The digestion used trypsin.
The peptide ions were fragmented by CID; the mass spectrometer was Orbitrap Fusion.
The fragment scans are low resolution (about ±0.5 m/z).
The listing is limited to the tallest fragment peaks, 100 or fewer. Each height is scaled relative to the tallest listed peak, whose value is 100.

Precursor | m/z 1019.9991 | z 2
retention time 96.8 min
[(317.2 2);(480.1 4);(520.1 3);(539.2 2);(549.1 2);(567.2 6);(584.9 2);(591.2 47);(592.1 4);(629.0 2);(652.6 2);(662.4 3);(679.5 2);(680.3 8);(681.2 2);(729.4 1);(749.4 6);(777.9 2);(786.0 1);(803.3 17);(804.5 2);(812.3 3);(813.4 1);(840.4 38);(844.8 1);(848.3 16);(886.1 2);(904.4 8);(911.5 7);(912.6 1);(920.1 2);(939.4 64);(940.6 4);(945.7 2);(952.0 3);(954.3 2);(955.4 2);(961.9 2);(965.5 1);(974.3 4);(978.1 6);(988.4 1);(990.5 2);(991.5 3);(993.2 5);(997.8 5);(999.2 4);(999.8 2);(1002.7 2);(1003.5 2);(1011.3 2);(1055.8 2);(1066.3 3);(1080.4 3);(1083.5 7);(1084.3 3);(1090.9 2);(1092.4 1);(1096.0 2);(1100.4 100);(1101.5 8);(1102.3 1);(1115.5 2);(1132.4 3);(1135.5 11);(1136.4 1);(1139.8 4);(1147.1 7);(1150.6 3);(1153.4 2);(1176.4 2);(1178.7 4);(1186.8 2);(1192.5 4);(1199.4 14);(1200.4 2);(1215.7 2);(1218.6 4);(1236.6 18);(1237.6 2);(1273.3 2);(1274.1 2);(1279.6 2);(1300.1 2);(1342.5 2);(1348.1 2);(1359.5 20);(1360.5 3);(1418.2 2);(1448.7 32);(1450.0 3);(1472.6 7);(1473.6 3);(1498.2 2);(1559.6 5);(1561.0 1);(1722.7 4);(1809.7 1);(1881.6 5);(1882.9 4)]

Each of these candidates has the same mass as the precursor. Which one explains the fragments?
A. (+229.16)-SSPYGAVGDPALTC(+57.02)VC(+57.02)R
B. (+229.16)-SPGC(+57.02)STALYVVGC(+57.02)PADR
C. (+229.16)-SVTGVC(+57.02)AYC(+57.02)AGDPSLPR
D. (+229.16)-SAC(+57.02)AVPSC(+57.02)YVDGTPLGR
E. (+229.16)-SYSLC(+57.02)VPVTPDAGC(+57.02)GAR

Answer: E
Matches among the b and y ions: 2 for A, 4 for B, 5 for C, 2 for D and 20 for E.

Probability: 99%
Fragment annotation:
- b1, 317.2
- b2, 480.1
- y5, 520.1
- a3, 539.2
- b3, 567.2
- y6, 591.2
- y6 iso1, 592.1
- b4-18, 662.4
- b4, 680.3
- b4 iso1, 681.2
- y8, 803.3
- y8 iso1, 804.5
- a5, 812.3
- b5, 840.4
- y9, 904.4
- a6, 911.5
- b6, 939.4
- y10, 1003.5
- y11-17, 1083.5
- y11-17 iso1, 1084.3
- y11, 1100.4
- y11 iso1, 1101.5
- b8, 1135.5
- b8 iso1, 1136.4
- y12, 1199.4
- y12 iso1, 1200.4
- b9-18, 1218.6
- b9, 1236.6
- b9 iso1, 1237.6
- y13, 1359.5
- y13 iso1, 1360.5
- b11, 1448.7
- y14, 1472.6
- y14 iso1, 1473.6
- y15, 1559.6
- y16, 1722.7